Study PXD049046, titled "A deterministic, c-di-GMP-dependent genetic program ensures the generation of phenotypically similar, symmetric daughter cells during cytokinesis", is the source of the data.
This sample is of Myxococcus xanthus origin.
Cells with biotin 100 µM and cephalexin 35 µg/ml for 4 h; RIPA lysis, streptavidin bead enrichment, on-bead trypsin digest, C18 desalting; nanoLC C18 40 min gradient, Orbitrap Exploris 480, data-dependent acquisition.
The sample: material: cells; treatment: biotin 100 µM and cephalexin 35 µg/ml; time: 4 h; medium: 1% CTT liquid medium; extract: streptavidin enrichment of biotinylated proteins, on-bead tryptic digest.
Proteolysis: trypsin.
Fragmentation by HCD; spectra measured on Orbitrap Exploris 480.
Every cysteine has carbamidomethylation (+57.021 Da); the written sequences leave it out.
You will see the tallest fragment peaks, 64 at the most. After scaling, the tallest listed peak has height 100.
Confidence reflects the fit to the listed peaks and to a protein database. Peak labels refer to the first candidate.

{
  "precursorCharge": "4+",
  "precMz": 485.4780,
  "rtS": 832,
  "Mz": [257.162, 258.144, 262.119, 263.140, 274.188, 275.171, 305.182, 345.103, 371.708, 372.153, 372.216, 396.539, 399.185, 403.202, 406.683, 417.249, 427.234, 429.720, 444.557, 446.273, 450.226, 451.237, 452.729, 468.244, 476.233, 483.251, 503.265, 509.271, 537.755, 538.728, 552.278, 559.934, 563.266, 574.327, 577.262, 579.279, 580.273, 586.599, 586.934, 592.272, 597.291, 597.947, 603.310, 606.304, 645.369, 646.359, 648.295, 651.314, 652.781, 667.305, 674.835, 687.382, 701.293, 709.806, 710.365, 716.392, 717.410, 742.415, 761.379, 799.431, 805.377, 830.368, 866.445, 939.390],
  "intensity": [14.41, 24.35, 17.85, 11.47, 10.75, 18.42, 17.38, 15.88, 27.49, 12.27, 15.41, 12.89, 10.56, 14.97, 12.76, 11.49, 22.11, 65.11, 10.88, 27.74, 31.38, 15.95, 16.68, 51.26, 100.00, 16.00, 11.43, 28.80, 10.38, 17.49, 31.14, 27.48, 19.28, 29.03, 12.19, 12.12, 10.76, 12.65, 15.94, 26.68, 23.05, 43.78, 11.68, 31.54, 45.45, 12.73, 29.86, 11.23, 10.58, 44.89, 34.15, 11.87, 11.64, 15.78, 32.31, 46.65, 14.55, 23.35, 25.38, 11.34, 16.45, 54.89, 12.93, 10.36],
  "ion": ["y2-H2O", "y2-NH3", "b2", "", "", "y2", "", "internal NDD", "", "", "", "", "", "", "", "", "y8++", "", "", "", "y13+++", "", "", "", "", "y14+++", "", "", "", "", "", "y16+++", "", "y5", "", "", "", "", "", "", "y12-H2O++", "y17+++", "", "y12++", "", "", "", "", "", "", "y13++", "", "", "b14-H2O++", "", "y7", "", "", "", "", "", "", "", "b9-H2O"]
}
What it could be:
  FNDDVHAASEHAAAEVQK: high, 99%
Modified residues: none
Theoretical neutral mass: 1937.8868 Da
Error: -2.0 ppm
Intensity explained: 29%
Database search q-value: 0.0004
Measured neutral mass: 1937.883 Da
Specificity: one end was not made by the enzyme
Residues whose order the peaks leave open: A7-E10, A14-V16, Q17-K18